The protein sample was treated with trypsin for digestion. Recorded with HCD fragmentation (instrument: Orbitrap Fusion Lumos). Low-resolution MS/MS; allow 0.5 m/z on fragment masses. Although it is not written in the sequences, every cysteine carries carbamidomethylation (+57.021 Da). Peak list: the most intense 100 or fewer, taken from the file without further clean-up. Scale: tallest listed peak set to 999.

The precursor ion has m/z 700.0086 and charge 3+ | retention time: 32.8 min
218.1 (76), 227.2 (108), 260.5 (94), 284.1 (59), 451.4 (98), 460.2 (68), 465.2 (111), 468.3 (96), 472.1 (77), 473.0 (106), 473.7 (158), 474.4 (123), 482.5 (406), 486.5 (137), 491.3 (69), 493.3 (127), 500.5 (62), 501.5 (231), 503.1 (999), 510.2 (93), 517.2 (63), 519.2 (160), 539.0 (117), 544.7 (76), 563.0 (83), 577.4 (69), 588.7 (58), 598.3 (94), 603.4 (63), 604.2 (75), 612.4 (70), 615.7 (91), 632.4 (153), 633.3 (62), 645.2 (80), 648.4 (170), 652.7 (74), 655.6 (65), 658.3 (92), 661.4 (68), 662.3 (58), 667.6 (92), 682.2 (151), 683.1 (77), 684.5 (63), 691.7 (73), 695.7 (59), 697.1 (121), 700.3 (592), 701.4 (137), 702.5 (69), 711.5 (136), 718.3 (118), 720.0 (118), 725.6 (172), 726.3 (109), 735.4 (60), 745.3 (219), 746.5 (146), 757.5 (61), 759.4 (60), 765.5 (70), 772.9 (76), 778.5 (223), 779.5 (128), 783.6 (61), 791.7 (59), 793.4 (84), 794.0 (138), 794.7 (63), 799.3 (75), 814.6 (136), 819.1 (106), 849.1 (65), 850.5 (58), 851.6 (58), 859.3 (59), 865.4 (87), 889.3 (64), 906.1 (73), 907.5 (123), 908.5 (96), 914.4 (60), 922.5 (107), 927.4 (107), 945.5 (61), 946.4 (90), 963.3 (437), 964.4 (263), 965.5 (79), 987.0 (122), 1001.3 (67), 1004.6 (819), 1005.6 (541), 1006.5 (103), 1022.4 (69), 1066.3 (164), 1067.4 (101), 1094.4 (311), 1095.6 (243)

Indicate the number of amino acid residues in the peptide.
Its length is 17 residues.

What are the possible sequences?
1. NMDRQFNGMPEYELLIK, probability 0.99

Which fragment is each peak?
486.5  y4
778.5  y6 +YE
907.5  y7 +E
1004.6  y8 +P
503.1  y8++
927.4  y15++
517.2  b4
645.2  b5 +Q
963.3  b8 +FNG
482.5  b8++
1094.4  b9 +M
468.3  y4-H2O
889.3  b7-NH3
218.1  a2
779.5  y6 isotope
964.4  b8 isotope
1005.6  y8 isotope
1095.6  b9 isotope

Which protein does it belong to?
Vitellogenin-2 (vit-2, P05690), residues 1187 to 1203.

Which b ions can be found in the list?
b4, b5, b8 and b9.

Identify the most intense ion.
The ion y8++ gives the peak at m/z 503.1; it corresponds to the last 8 residues (PEYELLIK), charge 2+.